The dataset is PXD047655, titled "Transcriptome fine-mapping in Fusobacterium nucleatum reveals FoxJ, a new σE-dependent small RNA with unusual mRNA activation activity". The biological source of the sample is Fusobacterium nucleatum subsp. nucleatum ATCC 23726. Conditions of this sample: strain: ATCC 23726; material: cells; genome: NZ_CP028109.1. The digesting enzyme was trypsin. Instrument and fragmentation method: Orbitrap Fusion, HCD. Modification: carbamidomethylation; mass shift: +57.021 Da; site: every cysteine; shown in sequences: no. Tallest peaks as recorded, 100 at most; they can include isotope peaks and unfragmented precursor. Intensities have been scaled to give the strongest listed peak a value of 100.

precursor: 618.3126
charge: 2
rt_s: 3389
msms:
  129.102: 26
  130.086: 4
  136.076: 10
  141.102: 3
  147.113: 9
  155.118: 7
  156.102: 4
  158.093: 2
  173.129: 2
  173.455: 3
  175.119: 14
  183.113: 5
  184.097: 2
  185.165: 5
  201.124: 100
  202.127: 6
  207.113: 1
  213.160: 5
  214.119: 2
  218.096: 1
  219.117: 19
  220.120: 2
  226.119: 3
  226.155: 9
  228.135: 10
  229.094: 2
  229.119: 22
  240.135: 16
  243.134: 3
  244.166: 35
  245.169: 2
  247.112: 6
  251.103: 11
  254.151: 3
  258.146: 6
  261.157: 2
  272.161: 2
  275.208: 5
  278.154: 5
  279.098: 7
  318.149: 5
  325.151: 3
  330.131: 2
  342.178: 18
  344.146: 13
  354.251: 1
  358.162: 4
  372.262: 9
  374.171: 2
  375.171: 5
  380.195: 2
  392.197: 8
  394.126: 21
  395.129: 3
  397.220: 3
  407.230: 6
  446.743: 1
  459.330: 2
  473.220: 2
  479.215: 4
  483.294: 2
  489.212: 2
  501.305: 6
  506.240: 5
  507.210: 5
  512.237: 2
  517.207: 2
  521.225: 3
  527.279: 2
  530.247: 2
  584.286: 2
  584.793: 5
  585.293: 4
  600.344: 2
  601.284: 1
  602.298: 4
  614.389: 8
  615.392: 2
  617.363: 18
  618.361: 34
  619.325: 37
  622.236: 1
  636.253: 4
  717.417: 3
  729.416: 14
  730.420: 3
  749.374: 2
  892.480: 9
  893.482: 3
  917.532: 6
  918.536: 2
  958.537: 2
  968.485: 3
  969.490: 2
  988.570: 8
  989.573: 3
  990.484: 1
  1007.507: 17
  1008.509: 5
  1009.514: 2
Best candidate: DIDYDIEKPK - 99%
Elemental formula: C55H86N12O20
Precursor mass error: +2.0 ppm
Share of listed intensity explained: 55%
Backbone bonds with an ion: 8 of 9
Protein: Uncharacterized protein (HMPREF0397_1480, D5RE45)
Location: 169-178
Protein's organism: Fusobacterium nucleatum
Residues the ladder does not order: D1-I2
Peak assignments: y_1-H2O at 129.10 | y_1-NH3 at 130.09 | imm(Y) at 136.08 | y_1 at 147.11 | a_2 at 201.12 | a_2 isotope at 202.13 | y_2-H2O at 226.16 | b_2 at 229.12 | int. EK-H2O at 240.14 | int. IE at 243.13 | y_2 at 244.17 | y_2 isotope at 245.17 | int. DY-CO at 251.10 | int. EK at 258.15 | int. DY at 279.10 | b_3 at 344.15 | y_3-H2O at 354.25 | int. DIE at 358.16 | y_3 at 372.26 | int. DYD at 394.13 | int. DYD isotope at 395.13 | y_7^2+ at 446.74 | a_4 at 479.22 | y_4-H2O at 483.29 | y_4 at 501.31 | b_4 at 507.21 | int. YDIE at 521.23 | y_5 at 614.39 | y_5 isotope at 615.39 | b_5 at 622.24 | y_6 at 729.42 | y_6 isotope at 730.42 | y_7 at 892.48 | y_7 isotope at 893.48 | y_8-NH3 at 990.48 | y_8 at 1007.51 | y_8 isotope at 1008.51 | y_8 2nd isotope at 1009.51